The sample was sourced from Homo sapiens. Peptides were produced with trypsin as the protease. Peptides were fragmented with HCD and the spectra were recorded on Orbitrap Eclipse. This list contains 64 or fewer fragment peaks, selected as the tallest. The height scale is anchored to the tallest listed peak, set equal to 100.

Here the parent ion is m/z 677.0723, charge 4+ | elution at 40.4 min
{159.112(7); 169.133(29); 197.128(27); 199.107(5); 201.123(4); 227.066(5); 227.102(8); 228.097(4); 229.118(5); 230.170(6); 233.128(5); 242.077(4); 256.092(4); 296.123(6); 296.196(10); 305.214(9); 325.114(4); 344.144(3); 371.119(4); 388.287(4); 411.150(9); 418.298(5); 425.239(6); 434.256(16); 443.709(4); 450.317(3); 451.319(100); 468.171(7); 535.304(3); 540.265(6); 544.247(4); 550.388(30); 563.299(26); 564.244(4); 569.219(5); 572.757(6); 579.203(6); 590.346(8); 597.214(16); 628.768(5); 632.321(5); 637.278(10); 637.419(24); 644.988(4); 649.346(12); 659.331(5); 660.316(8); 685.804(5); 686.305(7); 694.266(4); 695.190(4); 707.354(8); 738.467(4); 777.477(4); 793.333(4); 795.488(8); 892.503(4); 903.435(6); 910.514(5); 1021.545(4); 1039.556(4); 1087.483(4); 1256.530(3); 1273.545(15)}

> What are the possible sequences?
(tmtpro)-EENPES(ph)DGEPVVEDGTSVK(tmtpro)
P(correct): 99%

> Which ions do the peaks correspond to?
internal-PV-CO 169.133
internal-PV 197.128
internal-PE-CO 199.107
internal-VE-CO 201.123
internal-PE 227.102
internal-VE 229.118
internal-PVV 296.196
whole tag 305.214
internal-VED 344.144
internal-EPVV 425.239
b1 434.256
y1 451.319
a2 535.304
internal-PVVED 540.265
y2 550.388
b2 563.299
y3 637.419
a3 649.346
b3-H2O 659.331
b3-NH3 660.316
internal-PES(ph)DGE 695.190
y4 738.467
y5-H2O 777.477
y5 795.488
y6-H2O 892.503
b5 903.435
y6 910.514
y7-H2O 1021.545
y7 1039.556
b7-H3PO4 1087.483
b9-H3PO4 1273.545

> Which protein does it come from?
Golgin subfamily A member 4 (GOLGA4, Q13439), residues 261 to 279.